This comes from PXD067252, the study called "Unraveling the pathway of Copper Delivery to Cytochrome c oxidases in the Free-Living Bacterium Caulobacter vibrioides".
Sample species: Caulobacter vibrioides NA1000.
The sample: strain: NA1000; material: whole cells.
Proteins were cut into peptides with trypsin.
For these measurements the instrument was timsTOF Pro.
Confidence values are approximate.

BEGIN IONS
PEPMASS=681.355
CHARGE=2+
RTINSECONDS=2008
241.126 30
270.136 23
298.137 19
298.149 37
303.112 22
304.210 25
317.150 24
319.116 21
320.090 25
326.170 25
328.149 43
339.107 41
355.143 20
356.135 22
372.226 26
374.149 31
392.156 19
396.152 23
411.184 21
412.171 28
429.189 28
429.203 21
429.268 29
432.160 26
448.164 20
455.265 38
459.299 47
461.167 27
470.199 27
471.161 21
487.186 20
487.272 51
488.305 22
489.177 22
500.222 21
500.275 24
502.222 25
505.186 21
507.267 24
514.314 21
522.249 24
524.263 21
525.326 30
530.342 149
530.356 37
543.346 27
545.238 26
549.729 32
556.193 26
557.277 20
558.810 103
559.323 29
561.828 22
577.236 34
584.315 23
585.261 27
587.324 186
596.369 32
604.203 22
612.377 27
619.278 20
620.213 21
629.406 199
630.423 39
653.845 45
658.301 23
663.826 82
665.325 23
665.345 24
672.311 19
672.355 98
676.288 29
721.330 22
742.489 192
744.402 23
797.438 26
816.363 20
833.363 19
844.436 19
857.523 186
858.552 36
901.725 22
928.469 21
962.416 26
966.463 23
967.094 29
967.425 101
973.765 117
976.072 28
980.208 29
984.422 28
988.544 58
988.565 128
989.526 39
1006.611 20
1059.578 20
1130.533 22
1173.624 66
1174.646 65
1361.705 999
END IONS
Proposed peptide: GMGGAMDLVAGVKR
Probability: 0.99
Other possibilities: none close
PTMs: none | Formula: C56H100N18O17S2 | Calculated mass: 1360.6955 Da | Bond coverage: 9 of 13 | Order not fixed by the main ion series: G1-M2, G11-R14
Peak labels:
303.11 → b4
356.14 → b5-H2O
374.15 → b5
429.27 → y8++
459.30 → y4
487.19 → b6-H2O
505.19 → b6
530.34 → y5
558.81 → y11++
587.32 → y12++
612.38 → y6-NH3
620.21 → b7
629.41 → y6
672.36 → precursor-H2O++
742.49 → y7
857.52 → y8
988.57 → y9
1059.58 → y10
1173.62 → y12